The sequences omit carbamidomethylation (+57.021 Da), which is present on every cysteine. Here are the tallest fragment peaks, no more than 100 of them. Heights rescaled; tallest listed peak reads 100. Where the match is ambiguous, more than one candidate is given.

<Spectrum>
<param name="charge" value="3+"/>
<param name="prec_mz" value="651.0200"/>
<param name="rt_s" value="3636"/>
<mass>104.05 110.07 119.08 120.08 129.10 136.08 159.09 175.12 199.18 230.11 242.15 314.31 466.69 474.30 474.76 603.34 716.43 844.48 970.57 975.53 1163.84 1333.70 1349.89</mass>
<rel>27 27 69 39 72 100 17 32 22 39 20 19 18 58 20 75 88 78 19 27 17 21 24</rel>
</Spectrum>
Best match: KKQYEDALMQLESVLR
Probability: 90%
Precursor error: +7.0 ppm | Bonds covered: 7 of 15 | Protein: Cytochrome P450 20A1 (CYP20A1, Q6UW02) | Residues: 221-236 | Taxon: Homo sapiens | Measured neutral mass: 1950.038 Da | Order taken from the database: Q3-L8, S13-L15
Assigned peaks:
104.05 → immonium M
129.10 → b2^2
136.08 → immonium Y
175.12 → y1
474.30 → y4
603.34 → y5
716.43 → y6
844.48 → y7
975.53 → y8

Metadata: Organism: Homo sapiens. Recorded for this sample: run type: fraction series; material: kidney cortex biopsy, pooled; fraction: gel slice 15. The digesting enzyme was trypsin. Spectrometer: Q Exactive HF.